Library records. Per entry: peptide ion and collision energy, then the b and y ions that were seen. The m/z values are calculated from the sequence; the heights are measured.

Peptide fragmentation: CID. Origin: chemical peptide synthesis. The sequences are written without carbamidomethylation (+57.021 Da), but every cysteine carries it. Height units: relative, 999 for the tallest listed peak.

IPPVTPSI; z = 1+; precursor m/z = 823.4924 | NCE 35
308.197	20 "b3"
316.187	120 "y3"
407.265	90 "b4"
417.234	180 "y4"
508.313	999 "b5"
605.366	40 "b6"
613.356	290 "y6"
692.398	230 "b7"
710.408	829 "y7"

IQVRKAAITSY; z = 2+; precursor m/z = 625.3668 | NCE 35
182.081	70 "y1"
242.150	190 "b2"
269.113	150 "y2"
313.211	20 "b5++"
341.218	50 "b3"
348.729	10 "b6++"
370.161	200 "y3"
384.248	60 "b7++"
440.790	110 "b8++"
455.261	50 "y8++"
483.245	110 "y4"
491.314	260 "b9++"
497.319	110 "b4"
504.795	60 "y9++"
534.830	709 "b10++"
554.282	70 "y5"
568.825	140 "y10++"
696.452	220 "b6"
753.414	40 "y7"
767.489	320 "b7"
880.573	999 "b8"
909.515	40 "y8"
981.620	120 "b9"
1008.584	110 "y9"
1068.652	60 "b10"

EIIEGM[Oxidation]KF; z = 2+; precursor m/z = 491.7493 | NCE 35
166.086	140 "y1"
243.134	380 "b2"
294.181	300 "y2"
314.144	10 "y5++"
356.218	50 "b3"
370.686	649 "y6++"
409.210	60 "b7++"
427.228	20 "y7++"
441.217	80 "y3"
498.238	729 "y4"
627.281	999 "y5"
689.317	20 "b6"
740.365	440 "y6"
817.412	70 "b7"

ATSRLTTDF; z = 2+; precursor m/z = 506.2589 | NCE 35
166.086	270 "y1"
173.092	80 "b2"
281.113	360 "y2"
315.682	20 "b6++"
366.206	20 "b7++"
376.701	20 "y6++"
382.161	340 "y3"
416.225	100 "b4"
420.217	60 "y7++"
423.719	549 "b8++"
470.740	170 "y8++"
483.209	999 "y4"
529.309	230 "b5"
596.293	80 "y5"
630.357	829 "b6"
731.405	569 "b7"
752.394	50 "y6"
839.426	430 "y7"
846.432	849 "b8"
940.473	10 "y8"

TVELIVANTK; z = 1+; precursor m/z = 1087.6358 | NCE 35
330.166	140 "b3"
362.203	290 "y3"
433.241	819 "y4"
443.250	559 "b4"
532.309	999 "y5"
556.334	470 "b5"
645.393	340 "y6"
655.403	370 "b6"
726.440	280 "b7"
758.477	609 "y7"
840.483	100 "b8"
887.520	440 "y8"
941.530	440 "b9"
986.588	30 "y9"